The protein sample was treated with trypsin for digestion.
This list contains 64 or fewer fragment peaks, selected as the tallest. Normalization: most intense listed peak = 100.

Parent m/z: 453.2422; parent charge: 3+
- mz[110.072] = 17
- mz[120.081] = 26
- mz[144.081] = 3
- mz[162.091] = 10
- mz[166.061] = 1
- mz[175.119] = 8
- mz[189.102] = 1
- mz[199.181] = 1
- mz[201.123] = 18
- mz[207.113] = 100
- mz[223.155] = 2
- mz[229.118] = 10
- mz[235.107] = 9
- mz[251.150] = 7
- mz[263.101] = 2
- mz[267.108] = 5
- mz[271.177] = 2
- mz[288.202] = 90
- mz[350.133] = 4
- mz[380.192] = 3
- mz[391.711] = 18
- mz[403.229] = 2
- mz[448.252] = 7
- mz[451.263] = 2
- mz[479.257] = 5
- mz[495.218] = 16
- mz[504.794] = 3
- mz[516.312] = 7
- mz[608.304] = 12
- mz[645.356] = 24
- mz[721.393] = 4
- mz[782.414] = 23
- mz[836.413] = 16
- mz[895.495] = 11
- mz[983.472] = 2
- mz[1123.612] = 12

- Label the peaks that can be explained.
  H immonium at 110.07 | F immonium at 120.08 | y1 at 175.12 | int(DI-CO) at 201.12 | a2 at 207.11 | int(LH-CO) at 223.16 | int(DI) at 229.12 | b2 at 235.11 | int(LH) at 251.15 | int(FD) at 263.10 | int(HE) at 267.11 | y2-NH3 at 271.18 | y2 at 288.20 | b3 at 350.13 | int(LHE) at 380.19 | y6^2 at 391.71 | y3 at 403.23 | y7^2 at 448.25 | int(DILH) at 479.26 | int(HELD) at 495.22 | y8^2 at 504.79 | y4 at 516.31 | y5 at 645.36 | y6 at 782.41 | y7 at 895.50 | y9 at 1123.61

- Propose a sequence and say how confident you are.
  SFDILHELDIR (confidence 99%)